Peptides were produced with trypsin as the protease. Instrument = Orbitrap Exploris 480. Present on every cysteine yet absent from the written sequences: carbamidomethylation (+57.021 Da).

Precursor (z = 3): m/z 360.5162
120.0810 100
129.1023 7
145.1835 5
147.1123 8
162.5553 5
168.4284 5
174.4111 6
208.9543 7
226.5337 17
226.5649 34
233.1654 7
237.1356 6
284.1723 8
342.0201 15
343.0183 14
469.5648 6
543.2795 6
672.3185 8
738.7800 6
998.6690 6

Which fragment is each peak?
[(147.1123, "y1"), (284.1723, "y2"), (543.2795, "y4"), (672.3185, "y5"), (129.1023, "y1-H2O"), (237.1356, "internal VH"), (120.0810, "imm. F")]

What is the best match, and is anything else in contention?
1. FFLECVHK [98%]

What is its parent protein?
Uroporphyrinogen decarboxylase (DAEQUDRAFT_753879, A0A165U5S7, Daedalea quercina), residues 356 to 363; it is shared, with other genes numbering 1.

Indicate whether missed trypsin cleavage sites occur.
No missed cleavages.

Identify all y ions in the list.
y1, y2, y4 and y5.